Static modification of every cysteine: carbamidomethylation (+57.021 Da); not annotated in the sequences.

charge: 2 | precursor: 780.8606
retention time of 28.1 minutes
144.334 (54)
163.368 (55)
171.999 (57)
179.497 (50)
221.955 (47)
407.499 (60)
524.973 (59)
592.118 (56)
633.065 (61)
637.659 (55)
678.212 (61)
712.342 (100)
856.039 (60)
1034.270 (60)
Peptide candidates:
1. DEVPALSPGSCCLR (tentative, 60%)
2. something unlisted (tentative, 40%)
Ions assigned: 712.342 b7

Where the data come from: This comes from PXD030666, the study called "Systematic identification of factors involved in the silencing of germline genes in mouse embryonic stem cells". The origin of the sample is Mus musculus. Lysis in Tris/NaCl/Triton buffer with sonication; anti-USP7 immunoprecipitation on Protein A/G magnetic beads; SDS elution; trypsin digestion; nanoLC-MS/MS on EASY-nLC 1000 coupled to a Q Exactive Plus. Sample details: material: embryonic stem cells; genotype: Usp7 knockout; treatment: anti-USP7 immunoprecipitation; extract: USP7 immunoprecipitate. enzyme=trypsin. Analysis was carried out on Q Exactive Plus.